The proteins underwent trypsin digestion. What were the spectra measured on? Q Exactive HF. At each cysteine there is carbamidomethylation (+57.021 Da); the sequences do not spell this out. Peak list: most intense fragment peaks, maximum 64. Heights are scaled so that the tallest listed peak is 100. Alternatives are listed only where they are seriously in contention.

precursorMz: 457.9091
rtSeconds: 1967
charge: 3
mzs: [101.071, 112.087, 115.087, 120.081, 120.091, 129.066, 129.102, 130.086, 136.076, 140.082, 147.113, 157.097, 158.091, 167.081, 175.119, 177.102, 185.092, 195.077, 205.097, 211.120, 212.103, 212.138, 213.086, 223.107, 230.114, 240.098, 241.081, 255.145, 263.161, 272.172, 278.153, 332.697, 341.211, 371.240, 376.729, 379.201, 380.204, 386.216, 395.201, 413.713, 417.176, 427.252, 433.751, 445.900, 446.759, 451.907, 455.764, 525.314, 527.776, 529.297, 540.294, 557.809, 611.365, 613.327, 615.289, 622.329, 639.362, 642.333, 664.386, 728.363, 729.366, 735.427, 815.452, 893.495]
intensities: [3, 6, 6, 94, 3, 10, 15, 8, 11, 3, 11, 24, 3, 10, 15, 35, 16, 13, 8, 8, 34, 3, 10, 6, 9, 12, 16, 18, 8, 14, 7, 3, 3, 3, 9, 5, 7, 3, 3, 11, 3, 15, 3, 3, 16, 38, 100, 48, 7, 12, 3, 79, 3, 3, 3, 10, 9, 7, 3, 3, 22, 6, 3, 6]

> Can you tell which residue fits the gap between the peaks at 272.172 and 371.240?
Spacing 99.068 -> valine (V), residue mass 99.068.

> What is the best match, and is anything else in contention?
QEGFGTARPGVPR
P(correct): 99%
Other contenders: nothing close

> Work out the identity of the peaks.
  455.764 y9^2
  120.081 F immonium
  557.809 y11^2
  525.314 y5
  451.907 p-18^3
  177.102 GF-28 internal
  157.097 GV internal
  255.145 y2-17
  446.759 y9-18^2
  241.081 b2-17
  427.252 y8^2
  175.119 y1
  129.102 GV-28 internal
  272.172 y2
  240.098 b2-18
  529.297 y10^2
  622.329 y12^2
  376.729 y7^2
  230.114 a2
  263.161 y5^2
  205.097 GF internal
  112.087 R-17 immonium
  893.495 y9-17
  735.427 y7-17
  371.240 y3
  341.211 y6^2
  101.071 a1
  613.327 y12-18^2
  158.091 y1-17
  386.216 GTAR internal
  664.386 y6-17
  332.697 y6-17^2

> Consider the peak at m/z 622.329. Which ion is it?
The ion y12^2 accounts for m/z 622.329: the last 12 residues (EGFGTARPGVPR), charge 2+.

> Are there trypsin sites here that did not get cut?
It has none.

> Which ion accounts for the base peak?
What appears at m/z 455.764 is y9^2, namely the last 9 residues (GTARPGVPR), charge 2+.

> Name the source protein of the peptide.
Uncharacterized protein (DPMN_103554, A0A9D4K0X2), residues 296 to 308; the same sequence is also encoded elsewhere (other genes: 1).